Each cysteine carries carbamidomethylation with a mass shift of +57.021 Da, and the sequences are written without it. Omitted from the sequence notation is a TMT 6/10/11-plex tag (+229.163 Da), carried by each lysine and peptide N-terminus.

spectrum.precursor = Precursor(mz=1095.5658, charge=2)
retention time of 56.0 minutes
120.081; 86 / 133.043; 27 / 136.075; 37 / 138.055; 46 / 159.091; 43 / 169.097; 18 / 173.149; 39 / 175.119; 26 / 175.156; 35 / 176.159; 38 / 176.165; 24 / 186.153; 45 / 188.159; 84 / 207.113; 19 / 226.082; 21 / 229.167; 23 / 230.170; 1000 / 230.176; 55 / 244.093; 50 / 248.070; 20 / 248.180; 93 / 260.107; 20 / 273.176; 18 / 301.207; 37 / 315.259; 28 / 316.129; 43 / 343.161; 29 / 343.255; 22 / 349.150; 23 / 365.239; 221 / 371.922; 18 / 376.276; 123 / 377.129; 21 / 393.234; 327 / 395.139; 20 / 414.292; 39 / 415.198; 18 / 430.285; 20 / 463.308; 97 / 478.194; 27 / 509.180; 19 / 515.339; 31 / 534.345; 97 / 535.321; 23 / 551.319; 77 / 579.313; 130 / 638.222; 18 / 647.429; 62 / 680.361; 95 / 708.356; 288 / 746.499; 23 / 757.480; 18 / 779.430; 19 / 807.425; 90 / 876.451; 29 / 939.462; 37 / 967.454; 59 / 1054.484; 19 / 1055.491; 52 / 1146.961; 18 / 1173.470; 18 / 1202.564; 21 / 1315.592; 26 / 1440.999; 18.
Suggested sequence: YWEVCSFNEVLASK (prob. 0.99)
PTMs: only the fixed ones
Precursor error: -2.8 ppm
Bonds covered: 12 of 13
Protein match: Phosphoinositide phospholipase C (Plcl2, F1M324)
Position in protein: 643-656
Species: Rattus norvegicus
Residues whose order the peaks leave open: F7-N8
Peak annotations: 120.08 -> imm(F); 133.04 -> imm(C(cam)); 136.08 -> imm(Y); 159.09 -> imm(W); 226.08 -> internal-NE-H2O; 230.17 -> intact tag; 244.09 -> internal-NE; 248.07 -> internal-CS; 260.11 -> internal-VC; 316.13 -> internal-WE; 343.16 -> internal-NEV; 349.15 -> internal-SFN; 365.24 -> a1; 376.28 -> y1; 377.13 -> internal-CSF-H2O; 393.23 -> b1; 395.14 -> internal-CSF; 415.20 -> internal-WEV; 463.31 -> y2; 478.19 -> internal-SFNE; 509.18 -> internal-CSFN; 534.35 -> y3; 551.32 -> a2; 579.31 -> b2; 647.43 -> y4; 680.36 -> a3; 708.36 -> b3; 746.50 -> y5; 779.43 -> a4; 807.43 -> b4; 939.46 -> a5; 967.45 -> b5; 1054.48 -> b6; 1315.59 -> b8

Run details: The sample analysed here came from Rattus norvegicus. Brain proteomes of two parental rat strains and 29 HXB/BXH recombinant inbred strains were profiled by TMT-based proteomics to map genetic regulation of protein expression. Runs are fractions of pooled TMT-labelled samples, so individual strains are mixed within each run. Sample details: material: whole brain. The proteins had been digested by trypsin. Spectra were recorded on Orbitrap Fusion using HCD fragmentation.